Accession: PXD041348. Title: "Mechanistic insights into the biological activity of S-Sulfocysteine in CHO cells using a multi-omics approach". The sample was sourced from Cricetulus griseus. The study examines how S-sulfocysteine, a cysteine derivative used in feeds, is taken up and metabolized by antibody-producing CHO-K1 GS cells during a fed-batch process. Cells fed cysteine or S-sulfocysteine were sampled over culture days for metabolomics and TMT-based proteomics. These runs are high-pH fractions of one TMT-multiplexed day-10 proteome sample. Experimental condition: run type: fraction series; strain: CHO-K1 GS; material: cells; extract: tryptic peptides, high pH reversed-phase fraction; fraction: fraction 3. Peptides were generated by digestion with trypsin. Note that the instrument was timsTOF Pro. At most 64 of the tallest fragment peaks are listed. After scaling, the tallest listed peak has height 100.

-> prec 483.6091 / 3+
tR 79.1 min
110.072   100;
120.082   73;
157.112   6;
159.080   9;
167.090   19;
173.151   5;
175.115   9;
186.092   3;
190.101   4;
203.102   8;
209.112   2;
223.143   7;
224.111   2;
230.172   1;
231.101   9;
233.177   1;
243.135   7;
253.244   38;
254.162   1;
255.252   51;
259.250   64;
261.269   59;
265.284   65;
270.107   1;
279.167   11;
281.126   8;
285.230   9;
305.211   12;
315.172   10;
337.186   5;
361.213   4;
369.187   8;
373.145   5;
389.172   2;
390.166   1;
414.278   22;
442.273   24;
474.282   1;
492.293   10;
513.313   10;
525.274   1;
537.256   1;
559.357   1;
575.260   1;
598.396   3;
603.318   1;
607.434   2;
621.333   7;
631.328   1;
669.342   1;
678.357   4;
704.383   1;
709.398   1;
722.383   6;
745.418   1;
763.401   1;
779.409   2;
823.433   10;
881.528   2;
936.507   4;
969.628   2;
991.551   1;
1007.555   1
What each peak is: 110.072 = imm. H, 120.082 = imm. F, 442.273 = b1, 414.278 = a1, 823.433 = y7, 513.313 = b2, 492.293 = y4, 621.333 = y5, 722.383 = y6, 936.507 = y8, 598.396 = a3, 1007.555 = y9, 474.282 = y4-H2O, 603.318 = y5-H2O, 704.383 = y6-H2O
Best candidate: (tmtpro)-HALTTEGIFR
Posterior probability: 0.85
Molecular formula: C59[13C]7H106N16[15N]2O18
Calculated mass: 1447.8108 Da
Precursor error: -3.7 ppm
Intensity explained: 37%
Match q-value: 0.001
Protein match: Rho GTPase-activating protein 1 (Arhgap1, G3GYJ1)
Species: Cricetulus griseus
Termini: one end was not made by the enzyme
Order taken from the database: G7-R10